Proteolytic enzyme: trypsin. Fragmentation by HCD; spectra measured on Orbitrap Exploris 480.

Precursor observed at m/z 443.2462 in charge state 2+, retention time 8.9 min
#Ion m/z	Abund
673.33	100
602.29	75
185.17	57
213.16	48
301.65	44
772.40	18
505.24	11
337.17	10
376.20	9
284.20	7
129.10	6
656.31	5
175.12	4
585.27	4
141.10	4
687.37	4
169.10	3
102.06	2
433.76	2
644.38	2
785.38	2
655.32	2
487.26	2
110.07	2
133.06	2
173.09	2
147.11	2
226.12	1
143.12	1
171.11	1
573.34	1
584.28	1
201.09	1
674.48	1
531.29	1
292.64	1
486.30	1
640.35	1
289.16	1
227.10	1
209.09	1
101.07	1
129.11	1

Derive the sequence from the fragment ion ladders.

Since the precursor at m/z 443.2462 has charge 2+, its neutral mass is 884.478 Da.

Reading from the C-terminal end, the y series starts at water plus a proton (19.018):
y1 175.12: +156.10 = R
y2 289.16: +114.04 = N
y3 376.20: +87.04 = S
y4 505.24: +129.04 = E
y5 602.29: +97.05 = P
y6 673.33: +71.04 = A
y7 772.40: +99.07 = V
Step from the last y ion to MH+: 113.09 = L/I

Reading the b ions from the N-terminus, with a proton (1.007) as the start:
b2 213.16: +212.15 = a gap that may be L/I + V (this step gives no order)
b3 284.20: +71.04 = A

Spectrum assigned to IVAPESNR (calc. 884.472 Da). Telling L from I takes more than these masses.

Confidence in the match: confident
Fragment assignments: 673.33 y6, 602.29 y5, 185.17 a2, 213.16 b2, 301.65 y5^2+, 772.40 y7, 505.24 y4, 337.17 y6^2+, 376.20 y3, 284.20 b3, 656.31 y6-NH3, 175.12 y1, 585.27 y5-NH3, 141.10 internal-AP-CO, 169.10 internal-AP, 102.06 E immonium, 655.32 y6-H2O, 143.12 internal-VA-CO, 171.11 internal-VA, 584.28 y5-H2O, 292.64 y5-H2O^2+, 289.16 y2, 227.10 internal-PE, 209.09 internal-PE-H2O, 129.11 R immonium